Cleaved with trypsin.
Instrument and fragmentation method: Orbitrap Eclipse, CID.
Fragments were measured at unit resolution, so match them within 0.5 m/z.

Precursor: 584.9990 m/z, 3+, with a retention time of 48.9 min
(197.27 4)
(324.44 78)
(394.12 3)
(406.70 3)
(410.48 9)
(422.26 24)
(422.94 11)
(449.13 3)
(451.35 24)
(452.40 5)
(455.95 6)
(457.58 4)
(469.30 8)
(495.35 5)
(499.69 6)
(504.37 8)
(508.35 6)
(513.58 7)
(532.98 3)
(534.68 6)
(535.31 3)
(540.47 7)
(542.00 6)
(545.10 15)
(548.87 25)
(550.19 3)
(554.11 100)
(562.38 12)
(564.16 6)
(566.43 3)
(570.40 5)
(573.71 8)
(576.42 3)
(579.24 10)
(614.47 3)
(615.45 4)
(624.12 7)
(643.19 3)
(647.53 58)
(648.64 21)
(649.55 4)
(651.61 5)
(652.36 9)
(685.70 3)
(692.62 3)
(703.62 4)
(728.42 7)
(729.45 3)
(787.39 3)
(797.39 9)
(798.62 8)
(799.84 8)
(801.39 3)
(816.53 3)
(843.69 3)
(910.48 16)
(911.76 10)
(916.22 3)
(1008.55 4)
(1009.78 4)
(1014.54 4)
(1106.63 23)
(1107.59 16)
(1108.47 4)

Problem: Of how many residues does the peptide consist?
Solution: Residues: 10.

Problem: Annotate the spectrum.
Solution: y1 at 451.35, y3 at 647.53, y3(2+) at 324.44, y5 at 843.69, y5(2+) at 422.26, b5 at 910.48, b5(2+) at 455.95, b6(2+) at 504.37, b7 at 1106.63, b7(2+) at 554.11, b7-H2O(2+) at 545.10, prec-H2O(3+) at 579.24, y1 13C at 452.40, y3 13C at 648.64, b7 13C at 1107.59

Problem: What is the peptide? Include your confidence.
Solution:
1. (tmtpro)-DQTC(cam)TPVPVK(tmtpro) (confidence 95%)

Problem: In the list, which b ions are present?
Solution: b5, b6 and b7.

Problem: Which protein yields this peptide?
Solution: Dihydropyrimidinase (Dpys, Q9EQF5), residues 480 to 489.